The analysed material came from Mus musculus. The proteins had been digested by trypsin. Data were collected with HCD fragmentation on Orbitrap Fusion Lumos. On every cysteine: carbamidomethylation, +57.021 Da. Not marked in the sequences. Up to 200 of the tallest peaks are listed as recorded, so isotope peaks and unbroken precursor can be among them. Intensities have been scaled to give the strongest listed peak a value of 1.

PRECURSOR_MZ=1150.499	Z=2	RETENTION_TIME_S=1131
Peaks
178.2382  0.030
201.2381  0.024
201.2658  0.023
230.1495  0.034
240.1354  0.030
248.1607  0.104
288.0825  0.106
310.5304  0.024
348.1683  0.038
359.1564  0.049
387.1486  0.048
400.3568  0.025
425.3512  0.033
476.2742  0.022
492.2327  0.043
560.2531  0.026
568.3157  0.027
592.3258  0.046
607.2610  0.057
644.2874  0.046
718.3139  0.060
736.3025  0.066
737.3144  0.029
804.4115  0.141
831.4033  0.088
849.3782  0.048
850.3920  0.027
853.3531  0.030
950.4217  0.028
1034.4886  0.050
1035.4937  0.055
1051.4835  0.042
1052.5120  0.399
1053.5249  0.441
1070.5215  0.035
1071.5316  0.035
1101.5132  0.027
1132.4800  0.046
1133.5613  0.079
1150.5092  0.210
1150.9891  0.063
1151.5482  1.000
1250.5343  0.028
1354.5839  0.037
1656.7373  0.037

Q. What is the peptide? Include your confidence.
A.
#1 N[+0.9840]DGVKESSESTNTTIEDEDTK (prob. 0.95)

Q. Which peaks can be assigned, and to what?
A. y2 at 248.1607 | y4 at 492.2327 | y5 at 607.2610 | y6 at 736.3025 | y7 at 849.3782 | y8 at 950.4217 | y9 at 1051.4835 | y15 at 1656.7373 | b3 at 288.0825 | b4 at 387.1486 | b6 at 644.2874 | y2-H2O at 230.1495 | a4 at 359.1564